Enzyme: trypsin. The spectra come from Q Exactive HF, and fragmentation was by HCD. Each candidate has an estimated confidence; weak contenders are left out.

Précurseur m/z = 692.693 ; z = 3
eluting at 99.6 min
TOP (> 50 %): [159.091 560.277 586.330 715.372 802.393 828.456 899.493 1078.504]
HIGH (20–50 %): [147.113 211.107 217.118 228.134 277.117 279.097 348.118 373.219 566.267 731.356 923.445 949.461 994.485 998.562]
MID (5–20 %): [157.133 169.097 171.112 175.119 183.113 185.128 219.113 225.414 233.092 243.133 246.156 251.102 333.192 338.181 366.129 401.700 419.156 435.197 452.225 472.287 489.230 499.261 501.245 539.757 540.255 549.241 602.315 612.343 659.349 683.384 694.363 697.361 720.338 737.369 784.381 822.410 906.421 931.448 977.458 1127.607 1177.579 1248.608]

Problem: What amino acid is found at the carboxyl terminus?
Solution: Threonine [T].

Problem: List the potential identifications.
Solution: SGKSELEAFEVALENVRPT
Match probability: 0.99

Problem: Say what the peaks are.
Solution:
ion	m/z
y2 +PT	217.12
y3 +R	373.22
y4 +V	472.29
y5 +N	586.33
y6 +E	715.37
y7 +L	828.46
y8 +A	899.49
y9 +V	998.56
y10 +E	1127.61
b5	489.23
b6 +L	602.32
b7 +E	731.36
b8 +A	802.39
b8 2+	401.70
b9 +F	949.46
b10 +E	1078.50
b10 2+	539.76
b11 +V	1177.58
b12 +A	1248.61
y4-NH3 2+	228.13
y6-H2O	697.36
b8-H2O	784.38
b9-H2O	931.45
int AL-CO	157.13
int VA	171.11
int AL	185.13
int AF	219.11
int EL	243.13
int FE	277.12
int ENVR	499.26
b10 2+ isotope	540.26

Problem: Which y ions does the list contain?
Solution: y2, y3, y4, y5, y6, y7, y8, y9 and y10.

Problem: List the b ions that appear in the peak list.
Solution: b5, b6, b7, b8, b9, b10, b11 and b12.

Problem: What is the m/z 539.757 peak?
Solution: m/z: 539.757 | Ion: b10 2+ | Description: the first 10 residues (SGKSELEAFE), charge 2+